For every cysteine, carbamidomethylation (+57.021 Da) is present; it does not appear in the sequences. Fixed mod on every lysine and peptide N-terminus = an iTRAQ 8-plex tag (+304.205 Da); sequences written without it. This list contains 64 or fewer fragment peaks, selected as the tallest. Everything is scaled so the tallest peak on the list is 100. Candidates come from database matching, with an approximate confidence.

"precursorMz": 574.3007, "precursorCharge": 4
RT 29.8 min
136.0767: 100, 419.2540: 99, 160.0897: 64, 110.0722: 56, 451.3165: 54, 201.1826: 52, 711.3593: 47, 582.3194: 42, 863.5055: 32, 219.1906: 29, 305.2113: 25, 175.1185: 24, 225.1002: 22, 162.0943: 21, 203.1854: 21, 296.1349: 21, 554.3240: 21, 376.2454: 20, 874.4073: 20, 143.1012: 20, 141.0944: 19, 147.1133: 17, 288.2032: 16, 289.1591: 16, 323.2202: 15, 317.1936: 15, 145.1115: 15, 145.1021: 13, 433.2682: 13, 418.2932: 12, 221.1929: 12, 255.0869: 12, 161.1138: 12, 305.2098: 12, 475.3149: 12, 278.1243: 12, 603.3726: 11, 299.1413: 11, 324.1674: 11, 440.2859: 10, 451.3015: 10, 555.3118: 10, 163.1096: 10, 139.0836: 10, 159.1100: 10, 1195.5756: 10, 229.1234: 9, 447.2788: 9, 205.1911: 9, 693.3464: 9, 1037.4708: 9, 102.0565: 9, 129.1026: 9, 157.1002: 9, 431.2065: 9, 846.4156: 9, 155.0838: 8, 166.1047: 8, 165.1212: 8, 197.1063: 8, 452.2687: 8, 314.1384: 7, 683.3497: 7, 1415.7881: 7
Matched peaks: 451.3165 (y(1)); 863.5055 (y(5)); 419.2540 (b(1)); 582.3194 (b(2)); 711.3593 (b(3)); 1037.4708 (b(5)); 1195.5756 (b(7)); 693.3464 (b(3)-H2O); 554.3240 (a(2)); 278.1243 (internal ASH-H2O); 296.1349 (internal ASH); 324.1674 (internal SHV); 110.0722 (immonium H); 136.0767 (immonium Y); 305.2113 (whole tag)
Potential peptides:
* NYEYYASHVPESVK 0.99
Formula: C91[13C]14H156N24[15N]2O31
Share of listed intensity explained: 43%
Bond coverage: 7 of 13
Precursor neutral mass: 2293.174 Da

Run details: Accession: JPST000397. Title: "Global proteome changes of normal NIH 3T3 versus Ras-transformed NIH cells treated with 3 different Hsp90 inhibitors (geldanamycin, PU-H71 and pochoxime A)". Sample from Mus musculus. Sample conditions: material: cultured fibroblast cells; time: 24 h treatment; medium: DMEM with 10% fetal bovine serum; mixed in run: normal NIH-3T3 and Ras-transformed NIH-3T3 cells treated with vehicle (DMSO), geldanamycin, PU-H71 or pochoxime A. Digestion of the proteins employed trypsin. For these measurements the instrument was TripleTOF 5600.